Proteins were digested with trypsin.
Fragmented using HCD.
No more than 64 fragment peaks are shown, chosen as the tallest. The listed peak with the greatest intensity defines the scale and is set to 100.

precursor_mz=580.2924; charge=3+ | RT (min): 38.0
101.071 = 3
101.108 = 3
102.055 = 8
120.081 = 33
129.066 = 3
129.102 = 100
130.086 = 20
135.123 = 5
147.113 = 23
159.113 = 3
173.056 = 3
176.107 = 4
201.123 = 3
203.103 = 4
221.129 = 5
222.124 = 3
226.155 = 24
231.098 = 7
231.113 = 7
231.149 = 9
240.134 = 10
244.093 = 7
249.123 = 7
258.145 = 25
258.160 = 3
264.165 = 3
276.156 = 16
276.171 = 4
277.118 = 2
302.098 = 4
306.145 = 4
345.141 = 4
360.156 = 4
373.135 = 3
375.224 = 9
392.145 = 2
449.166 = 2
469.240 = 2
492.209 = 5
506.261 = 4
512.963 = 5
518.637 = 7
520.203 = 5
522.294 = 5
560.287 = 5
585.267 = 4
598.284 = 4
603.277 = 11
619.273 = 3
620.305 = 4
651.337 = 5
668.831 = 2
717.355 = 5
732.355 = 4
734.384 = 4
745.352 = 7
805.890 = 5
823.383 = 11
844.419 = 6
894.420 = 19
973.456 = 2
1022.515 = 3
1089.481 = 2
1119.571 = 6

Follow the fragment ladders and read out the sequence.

The neutral mass is 1737.855 Da for the 3+ precursor at m/z 580.2924.

y-ion series, C-terminus onward, starting at 19.018 (water plus a proton):
y1 147.113: +128.095 = K
y2 276.156: +129.043 = E
y3 375.224: +99.068 = V
y4 522.294: +147.070 = F
y5 651.337: +129.043 = E
y7 823.383: +172.046 = a gap (could be D + G, in either order)
y8 894.420: +71.037 = A
y9 1022.515: +128.095 = K
y10 1119.571: +97.056 = P
Step from the final y ion to the whole peptide (MH+): 619.29 = a gap, not read here

Stepping through the b ions from the N-terminus, beginning from a proton (1.007):
b2 276.171: +275.164 = a gap (could be F + K, in either order)
b4 506.261: +230.090 = a gap (could be E + T, or M + V, in either order)
b5 620.305: +114.044 = N
b6 717.355: +97.050 = P

Partial sequence: [gap 275.164][gap 230.090]NPKA[gap 172.046]EFVEK.

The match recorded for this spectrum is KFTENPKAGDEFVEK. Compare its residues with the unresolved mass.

- KF: calculated 275.163, observed 275.164
- TE: calculated 230.090, observed 230.090
- GD: calculated 172.048, observed 172.046
Peptide mass: 1737.857 Da (calculated).

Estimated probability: 99%
Fragment ions: 101.071 (int(AG-CO)), 101.108 (a1), 102.055 (immonium E), 120.081 (immonium F), 129.066 (int(AG)), 129.102 (y1-H2O), 130.086 (y1-NH3), 147.113 (y1), 173.056 (int(GD)), 203.103 (int(TE-CO)), 221.129 (int(FT-CO)), 226.155 (int(PK)), 231.098 (int(TE)), 231.113 (int(FT-H2O)), 244.093 (int(EN)), 249.123 (int(FT)), 258.145 (y2-H2O), 258.160 (b2-H2O), 276.156 (y2), 276.171 (b2), 277.118 (int(EF)), 302.098 (int(GDE)), 345.141 (int(TEN)), 373.135 (int(AGDE)), 375.224 (y3), 392.145 (int(DEF)), 449.166 (int(GDEF)), 469.240 (int(ENPK)), 492.209 (int(FTEN)), 506.261 (b4), 522.294 (y4), 560.287 (y10++), 598.284 (int(PKAGDE)), 603.277 (b5-NH3), 620.305 (b5), 651.337 (y5), 717.355 (b6), 732.355 (b13++), 805.890 (y14++), 823.383 (y7), 894.420 (y8), 1022.515 (y9), 1119.571 (y10)